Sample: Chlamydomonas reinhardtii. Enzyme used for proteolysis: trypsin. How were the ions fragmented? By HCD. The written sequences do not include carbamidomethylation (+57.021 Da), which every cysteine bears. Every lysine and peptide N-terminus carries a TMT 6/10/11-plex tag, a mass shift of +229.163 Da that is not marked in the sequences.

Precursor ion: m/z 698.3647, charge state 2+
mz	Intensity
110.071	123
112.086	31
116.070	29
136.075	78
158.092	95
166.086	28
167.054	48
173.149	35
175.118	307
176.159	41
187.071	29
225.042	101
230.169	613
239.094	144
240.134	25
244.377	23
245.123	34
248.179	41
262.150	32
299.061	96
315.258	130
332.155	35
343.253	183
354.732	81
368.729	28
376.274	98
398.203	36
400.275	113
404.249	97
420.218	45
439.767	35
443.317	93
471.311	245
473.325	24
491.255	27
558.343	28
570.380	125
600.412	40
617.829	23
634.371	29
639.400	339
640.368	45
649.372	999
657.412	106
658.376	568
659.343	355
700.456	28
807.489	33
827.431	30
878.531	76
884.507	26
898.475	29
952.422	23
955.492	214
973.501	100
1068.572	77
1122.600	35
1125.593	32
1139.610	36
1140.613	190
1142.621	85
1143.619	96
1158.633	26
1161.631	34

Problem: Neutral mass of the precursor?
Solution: 1394.715 Da, from (m/z − 1.00728) × 2.

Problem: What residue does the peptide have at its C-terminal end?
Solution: Arginine (R)

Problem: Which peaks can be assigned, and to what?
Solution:
m/z 112.09: Imm-R-17
m/z 158.09: y1-17
m/z 175.12: y1
m/z 230.17: cleaved tag
m/z 240.13: int(PAA)
m/z 245.12: y2-17
m/z 262.15: y2
m/z 315.26: a1
m/z 332.16: y3-17
m/z 343.25: b1
m/z 398.20: int(PAAAS)
m/z 400.28: b2
m/z 420.22: y4
m/z 443.32: a3
m/z 471.31: b3
m/z 491.26: y5
m/z 570.38: b4
m/z 639.40: b5-98
m/z 649.37: prec-98^2+
m/z 659.34: y7
m/z 807.49: b7-98
m/z 827.43: y9-98
m/z 878.53: b8-98
m/z 898.48: y10-98
m/z 955.49: y11-98

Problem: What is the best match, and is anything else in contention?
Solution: LGAVS(+79.97)PAAASSR
Match probability: 99%
Alternative assignments: none in contention

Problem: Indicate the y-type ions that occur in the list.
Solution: y1, y2, y4, y5 and y7.

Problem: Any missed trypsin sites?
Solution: No missed cleavages.